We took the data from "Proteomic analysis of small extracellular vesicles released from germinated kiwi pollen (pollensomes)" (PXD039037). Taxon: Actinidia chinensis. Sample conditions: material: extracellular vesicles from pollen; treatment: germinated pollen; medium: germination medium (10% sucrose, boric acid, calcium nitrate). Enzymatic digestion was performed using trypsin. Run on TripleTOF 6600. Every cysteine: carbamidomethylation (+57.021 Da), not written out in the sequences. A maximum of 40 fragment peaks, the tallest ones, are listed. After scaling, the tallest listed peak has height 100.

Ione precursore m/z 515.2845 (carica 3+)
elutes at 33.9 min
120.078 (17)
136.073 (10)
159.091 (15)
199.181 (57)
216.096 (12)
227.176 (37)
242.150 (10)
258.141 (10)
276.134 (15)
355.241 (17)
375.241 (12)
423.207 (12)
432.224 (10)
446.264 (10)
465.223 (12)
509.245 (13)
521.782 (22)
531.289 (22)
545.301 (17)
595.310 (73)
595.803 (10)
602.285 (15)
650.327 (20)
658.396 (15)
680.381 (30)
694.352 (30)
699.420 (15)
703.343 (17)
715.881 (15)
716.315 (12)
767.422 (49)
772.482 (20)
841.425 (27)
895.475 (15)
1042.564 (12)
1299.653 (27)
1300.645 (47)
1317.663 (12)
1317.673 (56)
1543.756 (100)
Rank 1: LLQFFQSPHASLR (confidence 99%)
Mass error: +0.6 ppm
Backbone bonds with an ion: 9 of 12
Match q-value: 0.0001
Precursor neutral mass: 1542.832 Da
Annotated peaks: 120.078 (immonium F), 199.181 (a(2)+), 227.176 (b(2)+), 242.150 (int. LQ), 276.134 (int. QF), 375.241 (y(3)+), 446.264 (y(4)+), 521.782 (y(9)++), 595.310 (y(10)++), 650.327 (y(11)-H2O++), 680.381 (y(6)+), 715.881 (y(12)++), 767.422 (y(7)+), 895.475 (y(8)+), 1042.564 (y(9)+), 1299.653 (y(11)-H2O+), 1300.645 (y(11)-NH3+), 1317.673 (y(11)+)